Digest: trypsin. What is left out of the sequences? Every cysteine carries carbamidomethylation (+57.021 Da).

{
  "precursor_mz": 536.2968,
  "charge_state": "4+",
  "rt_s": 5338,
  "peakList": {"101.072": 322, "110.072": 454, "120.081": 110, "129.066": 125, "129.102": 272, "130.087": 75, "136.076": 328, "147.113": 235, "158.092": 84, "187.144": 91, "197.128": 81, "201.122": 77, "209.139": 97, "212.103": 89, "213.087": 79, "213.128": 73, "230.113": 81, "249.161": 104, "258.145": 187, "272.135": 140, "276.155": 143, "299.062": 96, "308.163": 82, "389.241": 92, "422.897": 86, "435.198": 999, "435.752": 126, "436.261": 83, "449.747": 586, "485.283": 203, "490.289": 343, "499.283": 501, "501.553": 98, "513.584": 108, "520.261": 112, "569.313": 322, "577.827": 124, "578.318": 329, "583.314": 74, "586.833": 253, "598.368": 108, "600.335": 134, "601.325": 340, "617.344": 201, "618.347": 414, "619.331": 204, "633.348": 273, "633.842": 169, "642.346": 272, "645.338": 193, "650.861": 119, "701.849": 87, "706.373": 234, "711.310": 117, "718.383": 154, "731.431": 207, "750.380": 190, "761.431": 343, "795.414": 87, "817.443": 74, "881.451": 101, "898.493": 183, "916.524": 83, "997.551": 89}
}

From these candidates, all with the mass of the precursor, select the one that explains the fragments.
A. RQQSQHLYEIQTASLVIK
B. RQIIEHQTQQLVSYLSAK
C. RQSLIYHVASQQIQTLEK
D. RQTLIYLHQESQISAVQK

Option: C; peptide: RQSLIYHVASQQIQTLEK. b and y ions matched in the spectrum: 1 for A, 3 for B, 16 for C and 1 for D.

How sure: 99%
Assignments:
m/z 101.07: imm. Q
m/z 110.07: imm. H
m/z 129.10: y1-H2O
m/z 130.09: y1-NH3
m/z 136.08: imm. Y
m/z 147.11: y1
m/z 201.12: internal-SL
m/z 212.10: internal-QT-H2O
m/z 230.11: internal-QT
m/z 258.15: y2-H2O
m/z 276.16: y2
m/z 389.24: y3
m/z 449.75: b7(2+)
m/z 485.28: b4
m/z 490.29: y4
m/z 499.28: b8(2+)
m/z 569.31: b10-H2O(2+)
m/z 578.32: b10(2+)
m/z 598.37: b5
m/z 600.34: y5-H2O
m/z 601.33: y5-NH3
m/z 618.35: y5
m/z 633.35: b11-H2O(2+)
m/z 642.35: b11(2+)
m/z 706.37: b12(2+)
m/z 731.43: y6
m/z 761.43: b6
m/z 898.49: b7
m/z 997.55: b8